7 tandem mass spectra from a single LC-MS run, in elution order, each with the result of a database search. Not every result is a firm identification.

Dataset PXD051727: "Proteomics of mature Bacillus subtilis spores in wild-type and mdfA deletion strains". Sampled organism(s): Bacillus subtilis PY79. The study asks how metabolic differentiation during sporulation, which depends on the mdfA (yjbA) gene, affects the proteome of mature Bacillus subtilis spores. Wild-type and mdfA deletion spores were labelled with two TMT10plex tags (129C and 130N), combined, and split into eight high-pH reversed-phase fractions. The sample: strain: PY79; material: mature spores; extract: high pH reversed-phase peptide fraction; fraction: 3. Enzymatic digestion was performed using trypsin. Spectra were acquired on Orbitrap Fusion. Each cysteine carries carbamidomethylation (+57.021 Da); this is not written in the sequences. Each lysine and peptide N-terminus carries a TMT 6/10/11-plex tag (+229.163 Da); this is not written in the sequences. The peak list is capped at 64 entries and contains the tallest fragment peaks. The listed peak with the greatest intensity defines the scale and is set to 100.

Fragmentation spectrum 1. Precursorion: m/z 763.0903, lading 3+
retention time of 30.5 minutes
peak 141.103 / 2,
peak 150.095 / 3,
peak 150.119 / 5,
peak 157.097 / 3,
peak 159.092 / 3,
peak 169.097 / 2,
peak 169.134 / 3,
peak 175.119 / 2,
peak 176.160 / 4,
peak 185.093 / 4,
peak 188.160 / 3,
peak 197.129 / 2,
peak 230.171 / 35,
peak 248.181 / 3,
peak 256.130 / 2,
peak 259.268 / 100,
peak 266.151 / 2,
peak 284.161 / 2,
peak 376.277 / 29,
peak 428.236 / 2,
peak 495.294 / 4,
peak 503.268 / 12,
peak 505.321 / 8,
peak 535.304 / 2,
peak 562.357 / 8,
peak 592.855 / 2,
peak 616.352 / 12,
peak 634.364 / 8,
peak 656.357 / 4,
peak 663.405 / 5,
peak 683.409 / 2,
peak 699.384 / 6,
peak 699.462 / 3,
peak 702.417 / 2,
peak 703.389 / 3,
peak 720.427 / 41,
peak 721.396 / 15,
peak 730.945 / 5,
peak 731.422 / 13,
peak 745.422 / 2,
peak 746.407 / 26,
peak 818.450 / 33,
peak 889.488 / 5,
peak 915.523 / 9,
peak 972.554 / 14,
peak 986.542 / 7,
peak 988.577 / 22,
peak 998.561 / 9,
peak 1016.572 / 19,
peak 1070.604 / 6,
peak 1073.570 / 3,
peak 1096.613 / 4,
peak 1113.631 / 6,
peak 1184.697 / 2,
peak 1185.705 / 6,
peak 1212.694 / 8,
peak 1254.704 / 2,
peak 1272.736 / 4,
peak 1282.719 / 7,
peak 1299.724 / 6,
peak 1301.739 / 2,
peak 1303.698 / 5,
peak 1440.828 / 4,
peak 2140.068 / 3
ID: RVQSTNTPVSPAPSEEK via the M+2 peak - firm
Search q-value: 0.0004 | Precursor neutral mass: 2286.249 Da (M+2 peak)
Matched peaks:
376.277	y1+
505.321	y2+
634.364	y3+
721.396	y4+
818.450	y5+
889.488	y6+
986.542	y7+
1073.570	y8+
915.523	b6+
1016.572	b7+
1113.631	b8+
1212.694	b9+
1299.724	b10+
616.352	y3-H2O+
703.389	y4-H2O+
683.409	b4-NH3+
998.561	b7-H2O+
988.577	a7+
1184.697	a9+
256.130	SPA internal
266.151	PAP internal
284.161	PVS internal
230.171	whole tag
1185.705	a9+ isotope

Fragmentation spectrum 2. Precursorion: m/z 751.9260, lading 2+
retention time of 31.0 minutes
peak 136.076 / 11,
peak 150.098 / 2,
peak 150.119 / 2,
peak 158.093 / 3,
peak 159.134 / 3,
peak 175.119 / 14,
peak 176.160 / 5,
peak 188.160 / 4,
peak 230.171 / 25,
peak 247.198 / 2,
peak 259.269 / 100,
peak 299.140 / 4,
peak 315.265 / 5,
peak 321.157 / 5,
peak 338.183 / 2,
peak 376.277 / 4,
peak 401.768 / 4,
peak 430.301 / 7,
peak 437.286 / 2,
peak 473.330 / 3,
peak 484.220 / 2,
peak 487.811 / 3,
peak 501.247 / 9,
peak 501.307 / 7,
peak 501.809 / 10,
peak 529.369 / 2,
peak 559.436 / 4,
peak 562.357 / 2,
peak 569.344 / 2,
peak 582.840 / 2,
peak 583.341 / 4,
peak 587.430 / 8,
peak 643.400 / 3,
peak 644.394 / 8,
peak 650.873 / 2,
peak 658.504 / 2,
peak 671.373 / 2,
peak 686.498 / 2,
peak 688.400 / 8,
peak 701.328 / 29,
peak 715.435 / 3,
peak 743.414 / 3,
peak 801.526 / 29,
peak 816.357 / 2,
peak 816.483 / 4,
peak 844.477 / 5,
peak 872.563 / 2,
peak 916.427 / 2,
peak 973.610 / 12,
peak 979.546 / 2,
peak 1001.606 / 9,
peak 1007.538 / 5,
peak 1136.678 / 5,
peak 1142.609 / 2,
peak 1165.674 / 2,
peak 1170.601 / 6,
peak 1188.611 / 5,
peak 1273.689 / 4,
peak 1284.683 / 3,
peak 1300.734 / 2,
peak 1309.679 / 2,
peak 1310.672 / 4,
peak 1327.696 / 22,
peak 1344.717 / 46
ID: KVDAEYYR via the M+1 peak - firm
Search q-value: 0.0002 | Precursor neutral mass: 1501.837 Da (M+1 peak)
Matched peaks:
175.119	y1+
338.183	y2+
501.247	y3+
701.328	y5+
816.357	y6+
587.430	b1+
686.498	b2+
801.526	b3+
872.563	b4+
1001.606	b5+
501.307	b5++
582.840	b6++
158.093	y1-NH3+
321.157	y2-NH3+
484.220	y3-NH3+
559.436	a1+
658.504	a2+
973.610	a5+
136.076	Imm-Y
230.171	whole tag
501.809	b5++ isotope
583.341	b6++ isotope

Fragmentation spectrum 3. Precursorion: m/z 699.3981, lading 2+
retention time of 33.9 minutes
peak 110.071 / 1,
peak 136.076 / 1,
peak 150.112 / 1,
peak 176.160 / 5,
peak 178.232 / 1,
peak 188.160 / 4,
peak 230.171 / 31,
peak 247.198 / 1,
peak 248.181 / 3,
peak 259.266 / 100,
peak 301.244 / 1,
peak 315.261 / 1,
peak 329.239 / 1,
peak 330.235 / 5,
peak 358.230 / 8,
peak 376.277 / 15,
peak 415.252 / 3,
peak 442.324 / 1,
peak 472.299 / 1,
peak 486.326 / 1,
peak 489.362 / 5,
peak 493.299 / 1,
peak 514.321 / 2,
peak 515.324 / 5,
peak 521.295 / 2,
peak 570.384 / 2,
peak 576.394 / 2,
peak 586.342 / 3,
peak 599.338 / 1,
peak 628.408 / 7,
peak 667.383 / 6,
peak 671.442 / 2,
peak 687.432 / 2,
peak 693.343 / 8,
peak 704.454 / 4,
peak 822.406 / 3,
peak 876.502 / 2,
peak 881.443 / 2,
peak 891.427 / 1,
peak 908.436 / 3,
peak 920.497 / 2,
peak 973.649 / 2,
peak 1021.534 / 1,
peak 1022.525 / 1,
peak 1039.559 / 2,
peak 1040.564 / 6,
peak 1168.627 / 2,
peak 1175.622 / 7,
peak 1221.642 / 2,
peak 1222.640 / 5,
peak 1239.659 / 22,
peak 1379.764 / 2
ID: QYGDQSLK via the M+1 peak - firm
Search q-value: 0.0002 | Precursor neutral mass: 1396.782 Da (M+1 peak)
Matched peaks:
376.277	y1+
489.362	y2+
576.394	y3+
704.454	y4+
876.502	y6+
1039.559	y7+
358.230	b1+
521.295	b2+
693.343	b4+
908.436	b6+
687.432	y4-NH3+
330.235	a1+
493.299	a2+
136.076	Imm-Y
230.171	whole tag
1040.564	y7+ isotope

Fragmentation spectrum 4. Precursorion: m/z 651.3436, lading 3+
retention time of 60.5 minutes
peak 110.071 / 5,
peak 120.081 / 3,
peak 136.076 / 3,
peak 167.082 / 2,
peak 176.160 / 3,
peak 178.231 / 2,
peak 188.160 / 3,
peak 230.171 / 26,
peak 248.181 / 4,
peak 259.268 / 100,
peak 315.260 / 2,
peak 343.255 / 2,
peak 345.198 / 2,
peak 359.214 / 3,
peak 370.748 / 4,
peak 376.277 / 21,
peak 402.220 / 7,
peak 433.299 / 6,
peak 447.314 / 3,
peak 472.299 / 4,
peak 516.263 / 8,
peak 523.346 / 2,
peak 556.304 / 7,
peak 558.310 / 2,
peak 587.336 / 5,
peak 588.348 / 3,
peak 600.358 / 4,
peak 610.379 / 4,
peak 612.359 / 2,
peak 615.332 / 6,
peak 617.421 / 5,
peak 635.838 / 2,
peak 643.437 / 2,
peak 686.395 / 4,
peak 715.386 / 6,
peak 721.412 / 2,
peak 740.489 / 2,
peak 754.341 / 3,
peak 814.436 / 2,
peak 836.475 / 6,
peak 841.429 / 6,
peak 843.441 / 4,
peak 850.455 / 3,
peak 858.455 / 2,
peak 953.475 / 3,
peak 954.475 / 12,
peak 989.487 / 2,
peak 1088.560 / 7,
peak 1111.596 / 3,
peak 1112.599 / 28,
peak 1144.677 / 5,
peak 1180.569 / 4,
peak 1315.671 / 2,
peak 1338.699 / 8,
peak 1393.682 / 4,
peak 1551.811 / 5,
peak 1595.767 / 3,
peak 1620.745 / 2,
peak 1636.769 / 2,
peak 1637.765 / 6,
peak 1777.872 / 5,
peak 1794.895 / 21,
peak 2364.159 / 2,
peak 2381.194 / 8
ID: GDNVPEPGVPESFK with a sodium ion in place of a proton (+21.982 Da) (unlocalised) - good
Precursor neutral mass: 1951.009 Da
Matched peaks:
376.277	y1+
523.346	y2+
610.379	y3+
858.455	y5+
1111.596	y8+
556.304	y8++
402.220	b2+
516.263	b3+
615.332	b4+
841.429	b6+
587.336	a4+
120.081	Imm-F
230.171	whole tag

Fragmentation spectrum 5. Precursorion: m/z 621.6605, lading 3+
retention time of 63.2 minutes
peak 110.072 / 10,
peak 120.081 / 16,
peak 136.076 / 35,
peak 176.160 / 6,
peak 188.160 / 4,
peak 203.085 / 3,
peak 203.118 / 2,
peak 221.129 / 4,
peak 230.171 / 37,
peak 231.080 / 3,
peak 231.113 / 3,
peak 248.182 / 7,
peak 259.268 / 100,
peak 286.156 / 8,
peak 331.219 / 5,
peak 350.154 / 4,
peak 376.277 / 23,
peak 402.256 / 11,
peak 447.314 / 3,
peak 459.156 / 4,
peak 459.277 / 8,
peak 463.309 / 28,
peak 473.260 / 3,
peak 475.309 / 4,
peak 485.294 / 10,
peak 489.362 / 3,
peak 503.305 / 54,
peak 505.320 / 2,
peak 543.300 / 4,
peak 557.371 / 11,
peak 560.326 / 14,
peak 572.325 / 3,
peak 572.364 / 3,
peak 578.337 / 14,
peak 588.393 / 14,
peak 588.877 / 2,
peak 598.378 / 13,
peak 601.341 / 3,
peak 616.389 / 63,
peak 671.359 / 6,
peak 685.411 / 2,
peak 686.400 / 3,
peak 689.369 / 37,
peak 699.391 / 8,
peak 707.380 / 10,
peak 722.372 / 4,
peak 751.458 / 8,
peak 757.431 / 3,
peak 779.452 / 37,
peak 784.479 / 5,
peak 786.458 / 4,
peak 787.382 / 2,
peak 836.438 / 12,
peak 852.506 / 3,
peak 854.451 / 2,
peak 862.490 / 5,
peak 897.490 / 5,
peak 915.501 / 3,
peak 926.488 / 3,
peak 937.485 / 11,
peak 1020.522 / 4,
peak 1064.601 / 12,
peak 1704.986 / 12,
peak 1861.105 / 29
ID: TATIYM[Oxidation]TFEN[Ammonia-loss]SK - fair
Precursor neutral mass: 1861.960 Da
Matched peaks:
376.277	y1+
463.309	y2+
560.326	y3+
689.369	y4+
836.438	y5+
937.485	y6+
331.219	b1+
402.256	b2+
503.305	b3+
616.389	b4+
779.452	b5+
926.488	b6+
543.300	y3-NH3+
671.359	y4-H2O+
1020.522	y7-CH4SO+
485.294	b3-H2O+
598.378	b4-H2O+
862.490	b6-CH4SO+
475.309	a3+
588.393	a4+
751.458	a5+
120.081	Imm-F
136.076	Imm-Y
230.171	whole tag

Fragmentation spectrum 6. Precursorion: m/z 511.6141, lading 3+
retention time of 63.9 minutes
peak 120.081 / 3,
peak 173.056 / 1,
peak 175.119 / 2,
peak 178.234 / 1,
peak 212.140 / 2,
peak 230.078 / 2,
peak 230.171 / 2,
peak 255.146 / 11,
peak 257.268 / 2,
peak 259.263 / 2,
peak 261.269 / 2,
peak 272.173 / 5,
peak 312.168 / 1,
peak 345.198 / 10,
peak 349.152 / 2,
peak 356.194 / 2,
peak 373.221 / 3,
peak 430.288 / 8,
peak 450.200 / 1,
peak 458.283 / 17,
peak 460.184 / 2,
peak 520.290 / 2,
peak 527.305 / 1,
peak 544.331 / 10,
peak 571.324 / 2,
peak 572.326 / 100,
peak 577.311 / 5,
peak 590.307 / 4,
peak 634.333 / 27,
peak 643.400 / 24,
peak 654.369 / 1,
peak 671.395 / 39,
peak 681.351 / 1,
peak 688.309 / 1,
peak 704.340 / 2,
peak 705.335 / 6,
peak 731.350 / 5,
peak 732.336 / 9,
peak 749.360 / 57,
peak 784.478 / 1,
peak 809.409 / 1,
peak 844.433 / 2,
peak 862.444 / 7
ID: DINVIN[Deamidated]GGFTPR - tentative
Precursor neutral mass: 1531.820 Da
Matched peaks:
175.119	y1+
272.173	y2+
373.221	y3+
520.290	y4+
577.311	y5+
634.333	y6+
749.360	y7+
862.444	y8+
345.198	b1+
458.283	b2+
572.326	b3+
671.395	b4+
784.478	b5+
255.146	y2-NH3+
356.194	y3-NH3+
731.350	y7-H2O+
732.336	y7-NH3+
844.433	y8-H2O+
654.369	b4-NH3+
430.288	a2+
544.331	a3+
643.400	a4+
173.056	N[Deamidated]G internal
230.078	N[Deamidated]GG internal
120.081	Imm-F
230.171	whole tag

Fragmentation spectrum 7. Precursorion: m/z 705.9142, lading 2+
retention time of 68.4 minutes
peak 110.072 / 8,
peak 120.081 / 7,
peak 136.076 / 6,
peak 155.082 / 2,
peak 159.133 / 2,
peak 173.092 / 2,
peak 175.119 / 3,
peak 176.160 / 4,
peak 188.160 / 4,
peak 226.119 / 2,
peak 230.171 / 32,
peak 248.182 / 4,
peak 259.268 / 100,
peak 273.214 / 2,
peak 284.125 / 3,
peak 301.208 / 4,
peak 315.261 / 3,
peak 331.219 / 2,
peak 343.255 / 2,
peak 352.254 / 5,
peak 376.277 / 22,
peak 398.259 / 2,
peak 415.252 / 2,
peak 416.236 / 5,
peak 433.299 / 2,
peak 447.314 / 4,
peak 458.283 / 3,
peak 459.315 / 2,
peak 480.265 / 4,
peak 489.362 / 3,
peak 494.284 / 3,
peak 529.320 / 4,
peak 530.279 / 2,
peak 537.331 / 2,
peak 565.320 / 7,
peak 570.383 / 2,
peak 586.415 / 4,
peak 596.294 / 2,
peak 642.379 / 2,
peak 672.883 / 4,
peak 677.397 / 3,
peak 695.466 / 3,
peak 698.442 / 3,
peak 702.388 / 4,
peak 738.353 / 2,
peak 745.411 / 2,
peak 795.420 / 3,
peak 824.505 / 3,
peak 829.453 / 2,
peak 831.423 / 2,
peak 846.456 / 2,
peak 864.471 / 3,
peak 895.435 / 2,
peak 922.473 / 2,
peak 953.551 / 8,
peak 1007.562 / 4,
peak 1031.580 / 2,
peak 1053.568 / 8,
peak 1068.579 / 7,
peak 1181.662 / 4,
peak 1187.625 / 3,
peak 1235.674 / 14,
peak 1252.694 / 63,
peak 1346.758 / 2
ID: IDEELALK + a sodium ion in place of a proton (+21.982 Da) (site open) - tentative
Precursor neutral mass: 1409.814 Da
Matched peaks:
376.277	y1+
489.362	y2+
824.505	y5+
953.551	y6+
1068.579	y7+
343.255	b1+
458.283	b2+
738.353	b4+
922.473	b6+
315.261	a1+
230.171	whole tag